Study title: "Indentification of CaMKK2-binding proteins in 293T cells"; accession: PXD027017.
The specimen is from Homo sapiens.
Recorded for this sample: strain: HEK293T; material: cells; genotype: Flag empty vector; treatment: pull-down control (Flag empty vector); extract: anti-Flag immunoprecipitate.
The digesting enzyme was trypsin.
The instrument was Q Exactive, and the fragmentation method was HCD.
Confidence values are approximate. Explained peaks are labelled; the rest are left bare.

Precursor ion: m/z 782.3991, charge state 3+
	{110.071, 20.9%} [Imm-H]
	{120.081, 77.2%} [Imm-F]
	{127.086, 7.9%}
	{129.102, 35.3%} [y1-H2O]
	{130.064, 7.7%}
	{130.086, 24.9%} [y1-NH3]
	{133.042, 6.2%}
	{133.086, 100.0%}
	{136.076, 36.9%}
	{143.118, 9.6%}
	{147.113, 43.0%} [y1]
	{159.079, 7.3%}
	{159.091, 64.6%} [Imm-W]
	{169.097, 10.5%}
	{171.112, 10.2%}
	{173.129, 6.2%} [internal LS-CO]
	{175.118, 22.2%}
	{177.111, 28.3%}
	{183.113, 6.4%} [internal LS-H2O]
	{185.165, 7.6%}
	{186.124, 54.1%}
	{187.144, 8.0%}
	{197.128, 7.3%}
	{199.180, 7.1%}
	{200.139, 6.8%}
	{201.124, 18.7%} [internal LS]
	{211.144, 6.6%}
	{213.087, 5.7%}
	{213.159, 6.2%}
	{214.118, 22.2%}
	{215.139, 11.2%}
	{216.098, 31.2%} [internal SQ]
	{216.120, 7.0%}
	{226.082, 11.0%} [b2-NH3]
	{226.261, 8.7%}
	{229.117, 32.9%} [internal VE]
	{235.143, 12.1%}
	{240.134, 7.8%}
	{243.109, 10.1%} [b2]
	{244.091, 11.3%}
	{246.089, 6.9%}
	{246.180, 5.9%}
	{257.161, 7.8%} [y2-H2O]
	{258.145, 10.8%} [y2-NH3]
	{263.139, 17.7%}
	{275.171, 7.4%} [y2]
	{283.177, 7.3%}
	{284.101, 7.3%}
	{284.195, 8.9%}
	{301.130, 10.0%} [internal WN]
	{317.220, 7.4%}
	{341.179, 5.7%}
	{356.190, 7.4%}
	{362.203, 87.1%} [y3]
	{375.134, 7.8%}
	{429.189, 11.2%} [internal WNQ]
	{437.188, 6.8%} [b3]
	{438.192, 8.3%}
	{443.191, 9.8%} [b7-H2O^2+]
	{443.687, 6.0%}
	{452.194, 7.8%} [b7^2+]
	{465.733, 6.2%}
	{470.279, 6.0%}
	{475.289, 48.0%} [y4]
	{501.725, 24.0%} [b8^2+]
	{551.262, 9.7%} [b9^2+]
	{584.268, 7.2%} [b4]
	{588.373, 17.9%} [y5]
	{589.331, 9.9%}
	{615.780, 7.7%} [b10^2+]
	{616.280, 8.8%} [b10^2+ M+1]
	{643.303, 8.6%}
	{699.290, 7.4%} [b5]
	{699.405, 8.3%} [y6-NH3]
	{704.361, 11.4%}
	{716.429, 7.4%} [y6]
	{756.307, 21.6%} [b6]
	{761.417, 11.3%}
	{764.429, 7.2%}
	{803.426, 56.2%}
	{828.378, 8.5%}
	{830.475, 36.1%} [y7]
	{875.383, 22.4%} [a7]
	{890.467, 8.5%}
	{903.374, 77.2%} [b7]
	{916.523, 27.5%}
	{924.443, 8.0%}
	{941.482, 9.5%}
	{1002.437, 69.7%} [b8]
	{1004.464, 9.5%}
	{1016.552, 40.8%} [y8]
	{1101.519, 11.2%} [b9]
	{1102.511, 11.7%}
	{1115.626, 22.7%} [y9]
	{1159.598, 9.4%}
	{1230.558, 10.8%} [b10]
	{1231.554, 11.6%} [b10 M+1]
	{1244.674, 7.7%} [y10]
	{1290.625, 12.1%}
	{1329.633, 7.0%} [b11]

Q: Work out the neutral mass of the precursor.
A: (m/z − 1.00728) × 3 = 2344.175 Da.

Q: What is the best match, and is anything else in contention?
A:
#1 NQH[Carbamidomethyl]FDGFVVEVWNQLLSQK (90%)

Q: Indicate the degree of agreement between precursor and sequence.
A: The deviation from the calculated m/z of 782.3940 is +6.6 ppm.

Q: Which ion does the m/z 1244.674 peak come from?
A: Ion: y10. m/z: 1244.674. Corresponds to the last 10 residues (EVWNQLLSQK), charge 1+.

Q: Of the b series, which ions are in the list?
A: b2, b3, b4, b5, b6, b7, b8, b9, b10 and b11.

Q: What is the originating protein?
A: Chitinase domain-containing protein 1 (CHID1, Q9BWS9), residues 183 to 201.